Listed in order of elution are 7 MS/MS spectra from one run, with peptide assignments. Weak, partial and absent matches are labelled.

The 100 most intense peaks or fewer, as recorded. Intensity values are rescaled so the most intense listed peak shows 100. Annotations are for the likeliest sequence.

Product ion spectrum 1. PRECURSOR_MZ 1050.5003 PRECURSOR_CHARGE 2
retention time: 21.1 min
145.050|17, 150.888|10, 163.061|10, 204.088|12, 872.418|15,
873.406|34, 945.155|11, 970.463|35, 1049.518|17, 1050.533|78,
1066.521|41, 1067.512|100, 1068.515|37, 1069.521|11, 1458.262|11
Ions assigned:
872.418 → y(8)
1066.521 → y(10)
Putative peptide: STISSIDNSQPPPPSNTNDK as its M+1 isotope, very low; or STISSIDNSQPPPPSN[Deamidated]TNDK, very low; or STISSIDNSQPPPPSNTN[Deamidated]DK, very low; or STISSIDN[Deamidated]SQPPPPSNTNDK, very low
Neutral mass: 2098.986 Da (M+1 peak)

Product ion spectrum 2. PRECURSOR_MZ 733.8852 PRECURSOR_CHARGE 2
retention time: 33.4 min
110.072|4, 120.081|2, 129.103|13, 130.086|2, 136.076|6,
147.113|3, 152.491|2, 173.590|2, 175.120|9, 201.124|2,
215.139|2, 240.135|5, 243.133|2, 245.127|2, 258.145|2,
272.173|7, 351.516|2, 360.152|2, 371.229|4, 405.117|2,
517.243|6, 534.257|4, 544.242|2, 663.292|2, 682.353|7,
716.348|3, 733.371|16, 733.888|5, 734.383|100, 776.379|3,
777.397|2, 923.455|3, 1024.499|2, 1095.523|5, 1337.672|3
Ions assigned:
120.081 → imm F
129.103 → y(1)-H2O
130.086 → y(1)-NH3
147.113 → y(1)
240.135 → b(2)-H2O
258.145 → b(2)
371.229 → b(3)
534.257 → y(5)
663.292 → y(6)
776.379 → y(7)
923.455 → y(8)
1024.499 → y(9)
1095.523 → y(10)
1337.672 → y(12)
Putative peptide: KEIATFLEGENSK as its M+1 isotope, high
Modified residues: none
Neutral mass: 1465.756 Da (M+1 peak)

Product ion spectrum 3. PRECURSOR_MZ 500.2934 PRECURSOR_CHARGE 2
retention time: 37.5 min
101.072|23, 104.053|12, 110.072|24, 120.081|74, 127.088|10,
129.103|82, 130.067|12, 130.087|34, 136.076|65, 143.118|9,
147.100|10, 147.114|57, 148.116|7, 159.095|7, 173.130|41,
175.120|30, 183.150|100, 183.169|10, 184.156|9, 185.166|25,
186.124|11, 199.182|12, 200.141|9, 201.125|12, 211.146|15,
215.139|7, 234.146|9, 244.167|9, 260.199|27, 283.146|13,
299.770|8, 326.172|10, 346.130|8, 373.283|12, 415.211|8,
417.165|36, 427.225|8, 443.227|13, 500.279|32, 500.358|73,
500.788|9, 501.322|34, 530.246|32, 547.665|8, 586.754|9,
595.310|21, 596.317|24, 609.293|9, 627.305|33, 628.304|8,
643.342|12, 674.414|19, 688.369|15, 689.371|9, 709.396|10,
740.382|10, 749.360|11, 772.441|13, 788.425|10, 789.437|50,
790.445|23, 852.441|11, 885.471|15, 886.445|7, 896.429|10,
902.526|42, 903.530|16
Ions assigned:
129.103 → y(1)-H2O
130.087 → y(1)-NH3
147.114 → y(1)
148.116 → y(1)+i
183.150 → a(2)
184.156 → a(2)+i
211.146 → b(2)
260.199 → y(2)
326.172 → b(3)
346.130 → internal DTE
373.283 → y(3)
417.165 → internal DTEA
427.225 → b(4)
609.293 → b(6)-H2O
627.305 → b(6)
628.304 → b(6)+i
674.414 → y(6)
740.382 → b(7)
789.437 → y(7)
790.445 → y(7)+i
902.526 → y(8)
903.530 → y(8)+i
Putative peptide: PLDTEAIIK, high
Modified residues: none
Neutral mass: 998.572 Da

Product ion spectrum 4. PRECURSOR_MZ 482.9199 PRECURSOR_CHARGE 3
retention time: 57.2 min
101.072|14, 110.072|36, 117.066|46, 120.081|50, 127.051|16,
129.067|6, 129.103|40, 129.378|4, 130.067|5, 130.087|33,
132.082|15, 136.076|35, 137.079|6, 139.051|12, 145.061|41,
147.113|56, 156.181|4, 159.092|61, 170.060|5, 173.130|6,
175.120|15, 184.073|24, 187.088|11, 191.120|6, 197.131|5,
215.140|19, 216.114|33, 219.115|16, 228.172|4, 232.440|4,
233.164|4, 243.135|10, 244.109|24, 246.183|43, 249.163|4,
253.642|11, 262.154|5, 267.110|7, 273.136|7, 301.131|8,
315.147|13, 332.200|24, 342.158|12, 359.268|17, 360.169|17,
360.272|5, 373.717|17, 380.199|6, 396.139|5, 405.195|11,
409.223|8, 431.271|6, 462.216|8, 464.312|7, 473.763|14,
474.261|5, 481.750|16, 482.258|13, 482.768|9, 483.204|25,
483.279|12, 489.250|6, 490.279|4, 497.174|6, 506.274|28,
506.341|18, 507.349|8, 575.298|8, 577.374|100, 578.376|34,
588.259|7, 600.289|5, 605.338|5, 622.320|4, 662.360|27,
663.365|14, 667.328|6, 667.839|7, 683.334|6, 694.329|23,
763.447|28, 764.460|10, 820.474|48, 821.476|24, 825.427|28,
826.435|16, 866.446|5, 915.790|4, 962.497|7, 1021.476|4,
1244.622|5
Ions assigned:
110.072 → imm H
120.081 → imm F
136.076 → imm Y
137.079 → imm Y+i
175.120 → y(1)
215.140 → a(2)
243.135 → b(2)
253.642 → y(4)²⁺
262.154 → y(2)
409.223 → y(3)
489.250 → y(4)-NH3
506.274 → y(4)
605.338 → y(5)
622.320 → b(5)
662.360 → y(6)
663.365 → y(6)+i
667.328 → y(11)²⁺
825.427 → y(7)
826.435 → y(7)+i
962.497 → y(8)
Putative peptide: IELEHYGVPFSR, high
Modified residues: none
Neutral mass: 1445.738 Da

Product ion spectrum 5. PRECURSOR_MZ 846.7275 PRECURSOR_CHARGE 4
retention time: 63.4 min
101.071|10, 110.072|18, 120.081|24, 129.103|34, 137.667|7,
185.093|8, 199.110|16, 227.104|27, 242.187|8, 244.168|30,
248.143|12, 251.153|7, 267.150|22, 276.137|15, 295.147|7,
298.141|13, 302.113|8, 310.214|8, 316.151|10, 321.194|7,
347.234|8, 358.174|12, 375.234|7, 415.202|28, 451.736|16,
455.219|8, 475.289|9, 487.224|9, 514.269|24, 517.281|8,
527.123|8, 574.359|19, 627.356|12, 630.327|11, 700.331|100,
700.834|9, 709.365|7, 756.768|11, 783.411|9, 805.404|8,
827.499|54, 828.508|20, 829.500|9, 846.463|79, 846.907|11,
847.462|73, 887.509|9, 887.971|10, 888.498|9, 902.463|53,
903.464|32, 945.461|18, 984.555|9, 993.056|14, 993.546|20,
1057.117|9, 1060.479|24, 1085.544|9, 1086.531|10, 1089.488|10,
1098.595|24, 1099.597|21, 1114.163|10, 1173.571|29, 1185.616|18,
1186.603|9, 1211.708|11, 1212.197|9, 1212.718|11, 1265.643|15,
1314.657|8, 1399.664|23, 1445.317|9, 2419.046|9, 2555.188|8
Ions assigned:
101.071 → a(1)
110.072 → imm H
120.081 → imm F
248.143 → a(2)
276.137 → b(2)
298.141 → internal VES-H2O
310.214 → internal LPV
316.151 → internal VES
358.174 → b(3)-NH3
375.234 → y(3)
451.736 → y(8)²⁺
487.224 → b(4)-NH3
627.356 → b(11)-NH3²⁺
805.404 → y(7)
887.971 → y(16)²⁺
902.463 → y(8)
903.464 → y(8)+i
993.056 → y(18)²⁺
1098.595 → y(10)
1099.597 → y(10)+i
1185.616 → y(11)
1211.708 → y(22)²⁺
1314.657 → y(12)
Putative peptide: QFVESEKLPVIKPLPLHLESPVPSDIDISR as its M+1 isotope, fairly high
Modified residues: none
Neutral mass: 3382.881 Da (M+1 peak)

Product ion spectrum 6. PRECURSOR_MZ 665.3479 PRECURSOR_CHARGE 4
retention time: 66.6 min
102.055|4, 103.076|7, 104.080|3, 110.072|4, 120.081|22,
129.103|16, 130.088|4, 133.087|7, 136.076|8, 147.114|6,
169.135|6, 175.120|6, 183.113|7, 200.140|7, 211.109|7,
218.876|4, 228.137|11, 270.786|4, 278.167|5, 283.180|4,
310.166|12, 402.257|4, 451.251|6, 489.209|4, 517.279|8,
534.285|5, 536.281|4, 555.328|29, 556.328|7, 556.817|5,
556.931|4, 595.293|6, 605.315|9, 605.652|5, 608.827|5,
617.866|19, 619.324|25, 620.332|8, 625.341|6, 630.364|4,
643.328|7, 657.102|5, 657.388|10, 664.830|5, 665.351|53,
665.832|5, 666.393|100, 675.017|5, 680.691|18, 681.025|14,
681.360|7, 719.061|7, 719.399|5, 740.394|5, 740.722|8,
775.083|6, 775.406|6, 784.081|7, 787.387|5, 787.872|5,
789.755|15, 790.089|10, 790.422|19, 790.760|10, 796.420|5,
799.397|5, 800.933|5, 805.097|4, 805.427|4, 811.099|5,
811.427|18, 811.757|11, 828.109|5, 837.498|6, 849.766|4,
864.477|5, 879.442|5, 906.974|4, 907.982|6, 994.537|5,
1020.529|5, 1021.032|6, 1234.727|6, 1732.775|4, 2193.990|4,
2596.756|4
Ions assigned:
102.055 → imm E
175.120 → y(1)
200.140 → a(2)
211.109 → b(2)-NH3
228.137 → b(2)
278.167 → y(5)-CH4SO²⁺
283.180 → internal PGK
310.166 → y(5)²⁺
451.251 → y(8)²⁺
489.209 → b(8)²⁺
555.328 → y(5)-CH4SO
556.328 → y(5)-CH4SO+i
619.324 → y(5)
620.332 → y(5)+i
665.351 → parent⁴⁺
680.691 → b(19)³⁺
681.025 → b(19)³⁺+i
681.360 → b(19)³⁺+2i
787.387 → b(14)²⁺
811.099 → y(22)³⁺
837.498 → y(8)-CH4SO
879.442 → b(16)²⁺
1020.529 → b(19)²⁺
1021.032 → b(19)²⁺+i
Putative peptide: INPDDRIDILGLAELAPGKPVTM[Oxidation]R with a calcium ion in place of two protons (+37.947 Da); the site is not settled, low
Neutral mass: 2657.362 Da

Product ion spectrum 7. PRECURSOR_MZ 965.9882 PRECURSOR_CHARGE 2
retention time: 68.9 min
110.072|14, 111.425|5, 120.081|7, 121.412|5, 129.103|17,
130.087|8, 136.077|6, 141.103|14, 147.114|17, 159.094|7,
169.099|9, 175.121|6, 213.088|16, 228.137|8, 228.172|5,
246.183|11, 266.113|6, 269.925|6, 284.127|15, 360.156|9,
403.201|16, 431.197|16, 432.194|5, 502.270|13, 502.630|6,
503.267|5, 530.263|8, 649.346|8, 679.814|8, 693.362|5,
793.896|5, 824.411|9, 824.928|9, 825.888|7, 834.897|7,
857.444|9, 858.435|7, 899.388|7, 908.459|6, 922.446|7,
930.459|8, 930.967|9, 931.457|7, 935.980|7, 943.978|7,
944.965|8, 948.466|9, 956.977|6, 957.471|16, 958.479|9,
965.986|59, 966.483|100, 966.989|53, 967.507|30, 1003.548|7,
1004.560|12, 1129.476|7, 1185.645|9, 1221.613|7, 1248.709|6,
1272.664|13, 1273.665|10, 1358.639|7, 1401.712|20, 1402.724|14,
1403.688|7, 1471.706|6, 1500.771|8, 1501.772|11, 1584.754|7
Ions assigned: nothing assigned
Putative peptide: none found
Neutral mass: 1929.962 Da

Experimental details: The origin of the sample is Saccharomyces cerevisiae. Experimental condition: material: mitochondria; genotype: fmp40 deletion; method: Orbitrap Exploris 480, DDA positive mode. Proteolysis: trypsin. Precursor fragmentation: HCD.